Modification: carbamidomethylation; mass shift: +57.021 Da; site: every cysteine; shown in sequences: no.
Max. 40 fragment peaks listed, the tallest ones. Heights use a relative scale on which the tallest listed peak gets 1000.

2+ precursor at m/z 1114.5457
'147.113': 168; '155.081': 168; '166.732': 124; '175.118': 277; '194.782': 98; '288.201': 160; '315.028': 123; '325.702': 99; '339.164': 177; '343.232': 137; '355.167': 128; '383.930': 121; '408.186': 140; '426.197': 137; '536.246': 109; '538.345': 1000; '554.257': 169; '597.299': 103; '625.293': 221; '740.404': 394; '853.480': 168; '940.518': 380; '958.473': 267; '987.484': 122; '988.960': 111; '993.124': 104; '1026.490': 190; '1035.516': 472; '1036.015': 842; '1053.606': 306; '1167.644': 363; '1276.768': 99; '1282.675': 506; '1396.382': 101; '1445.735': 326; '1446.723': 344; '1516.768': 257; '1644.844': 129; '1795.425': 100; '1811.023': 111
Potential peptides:
* ASPGPSSQAYDNLSLSDHLLR	99%
Chemical formula: C95H150N28O34
Monoisotopic mass: 2227.0869 Da
Precursor error: -4.5 ppm
Intensity explained: 70%
Bond coverage: 14 of 20
Protein: Ubiquitin carboxyl-terminal hydrolase 9X (USP9X, Q93008)
Organism: Homo sapiens
Observed mass: 2227.077 Da
Fragment ions: 155.081 [internal PG]; 175.118 [y1]; 288.201 [y2]; 339.164 [internal SPGP]; 426.197 [internal PGPSS]; 538.345 [y4]; 554.257 [internal PGPSSQ]; 740.404 [y6]; 853.480 [y7]; 940.518 [y8]; 958.473 [y17^2+]; 1035.516 [y19^2+]; 1036.015 [y19^2+ iso1]; 1053.606 [y9]; 1167.644 [y10]; 1282.675 [y11]; 1445.735 [y12]; 1516.768 [y13]; 1644.844 [y14]

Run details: The material is from Homo sapiens. Recorded for this sample: clinical group: histologically normal; time: adult; material: liver; extract: basic reversed-phase peptide fractionation; method: basic reversed-phase fractionation, LTQ Orbitrap Velos; fraction: 13. The method of fragmentation was HCD.